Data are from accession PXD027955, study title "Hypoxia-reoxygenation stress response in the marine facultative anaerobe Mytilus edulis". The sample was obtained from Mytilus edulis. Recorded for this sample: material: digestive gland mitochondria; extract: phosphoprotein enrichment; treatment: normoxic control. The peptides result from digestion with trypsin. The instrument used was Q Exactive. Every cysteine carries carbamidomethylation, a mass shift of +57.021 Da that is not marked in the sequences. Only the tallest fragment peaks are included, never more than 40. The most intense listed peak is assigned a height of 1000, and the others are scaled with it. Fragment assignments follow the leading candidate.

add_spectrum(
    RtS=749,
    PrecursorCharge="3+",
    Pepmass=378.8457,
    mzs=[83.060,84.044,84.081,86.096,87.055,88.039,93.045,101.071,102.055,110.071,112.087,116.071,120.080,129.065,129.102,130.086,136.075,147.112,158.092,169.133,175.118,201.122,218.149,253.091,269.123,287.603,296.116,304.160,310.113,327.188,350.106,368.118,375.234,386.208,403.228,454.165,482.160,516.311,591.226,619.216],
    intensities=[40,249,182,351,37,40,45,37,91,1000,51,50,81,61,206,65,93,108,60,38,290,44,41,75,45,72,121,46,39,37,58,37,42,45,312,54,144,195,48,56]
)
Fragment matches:
imm(E-H2O) 84.044
imm(L/I) 86.096
imm(N) 87.055
imm(D) 88.039
imm(E) 102.055
imm(H) 110.071
imm(R-NH3) 112.087
y1-NH3 158.092
y1 175.118
b2 253.091
y2 304.160
b5^2 310.113
y5^2 327.188
b3-H2O 350.106
b3 368.118
y3 403.228
a4 454.165
b4 482.160
y4 516.311
a5 591.226
b5 619.216
Call: HDDNHIVER
Estimated probability: 0.99
PTMs: none
Formula: C46H71N17O17
Calculated mass: 1133.5214 Da
Error: -5.4 ppm
Intensity explained: 70%
Bond coverage: 7 of 8
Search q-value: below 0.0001
Observed mass: 1133.515 Da
Order not fixed by the main ion series: H1-D2